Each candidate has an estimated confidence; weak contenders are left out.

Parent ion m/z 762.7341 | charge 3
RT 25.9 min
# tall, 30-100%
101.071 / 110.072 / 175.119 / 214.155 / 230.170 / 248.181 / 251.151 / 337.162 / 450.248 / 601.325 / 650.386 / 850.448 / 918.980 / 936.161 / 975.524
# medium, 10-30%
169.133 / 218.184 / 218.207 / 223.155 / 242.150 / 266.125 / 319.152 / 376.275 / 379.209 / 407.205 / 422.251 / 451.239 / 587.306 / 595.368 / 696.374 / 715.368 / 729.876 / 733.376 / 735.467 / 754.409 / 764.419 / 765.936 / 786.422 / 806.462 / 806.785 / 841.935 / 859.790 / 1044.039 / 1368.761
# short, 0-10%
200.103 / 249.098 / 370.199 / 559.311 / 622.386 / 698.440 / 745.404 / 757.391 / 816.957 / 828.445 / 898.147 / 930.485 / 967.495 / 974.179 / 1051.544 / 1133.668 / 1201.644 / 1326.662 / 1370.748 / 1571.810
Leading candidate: AQHLHQLAADTYK[+229.1629]EFER
Assignment confidence: 99%
Modifications: a TMT 6/10/11-plex tag on K13 | Mass error: +2.1 ppm | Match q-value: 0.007 | Protein: Somatotropin (Gh1, P01244) | Location: 43-59 | Residues whose order the peaks leave open: A1-Q2, A8-D10, T11-E14, F15-E16
Fragment matches: 214.155: internal QL-CO, 918.980: y13(2+), 337.162: b3, 110.072: H immonium, 101.071: Q immonium, 601.325: y7(2+), 230.170: intact tag, 850.448: y12(2+), 450.248: b4, 251.151: internal HL, 175.119: y1, 975.524: y14(2+), 786.422: y11(2+), 319.152: b3-H2O, 266.125: internal QH, 729.876: y10(2+), 223.155: internal HL-CO, 841.935: y12-NH3(2+), 379.209: internal QHL, 715.368: b6, 1044.039: y15(2+), 242.150: internal QL, 422.251: a4, 587.306: b5, 451.239: y3, 559.311: a5, 1571.810: y11, 200.103: b2, 1201.644: y7, 828.445: b7

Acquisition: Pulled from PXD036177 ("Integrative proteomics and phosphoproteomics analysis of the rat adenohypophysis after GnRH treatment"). Biological source: Rattus norvegicus. Experimental condition: material: adenohypophysis; multiplexed conditions: negative control and GnRH (gonadorelin) treated. The proteins had been digested by trypsin. Measured on Q Exactive HF (HCD).